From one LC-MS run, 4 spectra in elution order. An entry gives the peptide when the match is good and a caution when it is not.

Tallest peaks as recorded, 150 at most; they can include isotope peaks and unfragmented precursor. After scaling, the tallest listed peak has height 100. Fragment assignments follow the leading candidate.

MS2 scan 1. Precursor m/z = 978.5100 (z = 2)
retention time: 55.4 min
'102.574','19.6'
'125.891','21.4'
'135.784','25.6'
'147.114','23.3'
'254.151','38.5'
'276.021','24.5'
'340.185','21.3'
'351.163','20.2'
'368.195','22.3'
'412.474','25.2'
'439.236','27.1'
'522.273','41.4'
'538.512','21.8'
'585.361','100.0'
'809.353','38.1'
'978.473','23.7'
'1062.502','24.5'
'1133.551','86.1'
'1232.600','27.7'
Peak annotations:
1062.502  y10
1133.551  y11
1232.600  y12
254.151  b2
368.195  b3
439.236  b4
351.163  b3-NH3
522.273  b5-H2O
Candidate: (+26)-VQNATLAVANITNADSATR (40%)

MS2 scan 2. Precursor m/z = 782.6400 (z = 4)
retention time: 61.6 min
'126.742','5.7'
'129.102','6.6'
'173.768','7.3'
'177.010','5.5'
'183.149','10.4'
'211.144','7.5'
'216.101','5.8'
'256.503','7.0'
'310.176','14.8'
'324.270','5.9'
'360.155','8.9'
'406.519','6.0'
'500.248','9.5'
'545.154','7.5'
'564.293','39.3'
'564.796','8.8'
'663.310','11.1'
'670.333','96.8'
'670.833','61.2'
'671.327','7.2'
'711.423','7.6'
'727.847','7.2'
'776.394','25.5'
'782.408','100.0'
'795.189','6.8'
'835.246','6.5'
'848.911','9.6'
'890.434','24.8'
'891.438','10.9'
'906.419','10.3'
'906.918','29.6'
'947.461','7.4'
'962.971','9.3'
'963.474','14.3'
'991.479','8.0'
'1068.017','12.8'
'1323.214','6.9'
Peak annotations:
711.423  y6
564.293  y10 2+
670.333  y12 2+
727.847  y13 2+
848.911  y15 2+
906.419  y16 2+
962.971  y17 2+
1068.017  y19 2+
500.248  b4
663.310  b5
776.394  b6
890.434  b7
991.479  b8
183.149  PL-CO internal
211.144  PL internal
564.796  y10 2+ 13C
670.833  y12 2+ 13C
891.438  b7 13C
906.918  y16 2+ 13C
963.474  y17 2+ 13C
Candidate: RLDDYLNTPLLDEIDPDSAEEPPVSRR with an M+2 precursor (90%)
Calculated monoisotopic mass: 3124.5313 Da | Cleavages seen: 12 of 26

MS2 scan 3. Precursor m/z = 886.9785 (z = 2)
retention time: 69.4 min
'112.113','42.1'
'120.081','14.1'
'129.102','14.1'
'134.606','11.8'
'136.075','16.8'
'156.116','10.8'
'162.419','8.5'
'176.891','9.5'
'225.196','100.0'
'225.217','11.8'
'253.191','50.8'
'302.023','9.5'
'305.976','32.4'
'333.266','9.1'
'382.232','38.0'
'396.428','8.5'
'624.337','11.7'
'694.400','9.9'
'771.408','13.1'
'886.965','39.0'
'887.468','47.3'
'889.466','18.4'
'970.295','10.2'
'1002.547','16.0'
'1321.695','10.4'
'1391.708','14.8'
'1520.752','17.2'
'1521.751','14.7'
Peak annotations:
889.466  y7
1002.547  y8
1391.708  y12
1520.752  y13
253.191  b2
382.232  b3
624.337  b6
771.408  b7
129.102  y1-H2O
112.113  a1
225.196  a2
120.081  immonium F
1521.751  y13 13C
Candidate: (+26)-LLEAGNFIC(cam)QALNRK (40%)

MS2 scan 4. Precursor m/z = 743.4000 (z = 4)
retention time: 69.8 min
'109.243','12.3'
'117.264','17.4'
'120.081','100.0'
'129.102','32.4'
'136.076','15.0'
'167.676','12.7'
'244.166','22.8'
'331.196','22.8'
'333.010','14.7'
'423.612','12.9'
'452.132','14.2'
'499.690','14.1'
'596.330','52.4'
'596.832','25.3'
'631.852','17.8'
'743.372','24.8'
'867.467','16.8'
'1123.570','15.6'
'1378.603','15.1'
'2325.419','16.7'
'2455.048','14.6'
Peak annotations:
244.166  y2
331.196  y3
596.330  y10 2+
631.852  y11 2+
867.467  y15 2+
1123.570  b9
129.102  y1-H2O
120.081  immonium F
136.076  immonium Y
596.832  y10 2+ 13C
Candidate: TDFIKIEEFLEQTLAPPRYPHLSPK with an M+1 precursor (90%)
Calculated monoisotopic mass: 2968.5698 Da | Cleavages seen: 6 of 24

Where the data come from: The sample originates from Homo sapiens. Recorded for this sample: run type: fraction series; material: kidney cortex biopsy, pooled; fraction: gel slice 17. Digestion of the proteins employed trypsin. The instrument used was Q Exactive HF.